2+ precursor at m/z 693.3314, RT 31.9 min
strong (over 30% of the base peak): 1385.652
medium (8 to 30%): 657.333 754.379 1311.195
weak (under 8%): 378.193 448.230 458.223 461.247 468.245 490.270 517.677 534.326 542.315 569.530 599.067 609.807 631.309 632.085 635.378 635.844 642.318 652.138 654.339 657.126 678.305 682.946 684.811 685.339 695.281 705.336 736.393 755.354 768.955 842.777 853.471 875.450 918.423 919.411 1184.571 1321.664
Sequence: [Gln->pyro-Glu]-QDKIYFM[Oxidation]AGASR (confidence 90%)
Error: +2.7 ppm | Intensity explained: 50% | Bonds covered: 3 of 11 | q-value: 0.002 | Protein: Endoplasmin (HSP90B1, Q95M18) | Residues: 535-546 | Species: Bos taurus | Precursor neutral mass: 1384.648 Da
Interpreted peaks: 461.247 = y5, 468.245 = b4, 631.309 = b5, 684.811 = precursor-NH3++, 755.354 = y7, 918.423 = y8, 1385.652 = precursor

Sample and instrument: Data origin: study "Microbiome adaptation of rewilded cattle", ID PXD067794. Derived from Bos taurus. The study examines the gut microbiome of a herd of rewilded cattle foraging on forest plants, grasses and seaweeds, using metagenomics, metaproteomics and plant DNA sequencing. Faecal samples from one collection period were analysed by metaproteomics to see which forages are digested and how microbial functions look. Experimental condition: material: feces; setting: rewilded free-ranging herd, forest and coastal foraging; extract: microbial cell protein, in-gel tryptic digest. Digestion enzyme: trypsin. MS instrument: timsTOF Pro.